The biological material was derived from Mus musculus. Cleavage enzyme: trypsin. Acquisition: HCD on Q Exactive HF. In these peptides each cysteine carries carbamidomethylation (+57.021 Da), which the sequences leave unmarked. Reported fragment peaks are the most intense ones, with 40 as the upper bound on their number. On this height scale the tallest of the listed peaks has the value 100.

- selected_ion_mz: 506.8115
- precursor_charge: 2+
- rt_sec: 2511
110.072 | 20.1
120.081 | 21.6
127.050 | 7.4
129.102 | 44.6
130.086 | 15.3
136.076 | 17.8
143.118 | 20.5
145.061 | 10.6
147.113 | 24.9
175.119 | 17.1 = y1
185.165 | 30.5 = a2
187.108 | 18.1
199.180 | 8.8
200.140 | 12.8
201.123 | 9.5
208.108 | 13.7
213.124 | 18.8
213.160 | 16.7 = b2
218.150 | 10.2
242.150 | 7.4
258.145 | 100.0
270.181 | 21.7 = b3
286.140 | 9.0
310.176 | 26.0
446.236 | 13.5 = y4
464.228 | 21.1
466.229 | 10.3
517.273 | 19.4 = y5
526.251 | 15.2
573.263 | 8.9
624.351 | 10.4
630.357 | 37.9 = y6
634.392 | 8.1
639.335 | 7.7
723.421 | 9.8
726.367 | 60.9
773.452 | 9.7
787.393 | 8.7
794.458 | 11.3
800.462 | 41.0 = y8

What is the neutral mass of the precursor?
1011.608 Da, calculated as (m/z − 1.00728) × 2.

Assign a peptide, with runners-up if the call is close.
1. VLGIIAPSSR - 99%

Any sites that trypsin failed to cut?
The peptide contains none.

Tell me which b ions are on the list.
b2 and b3.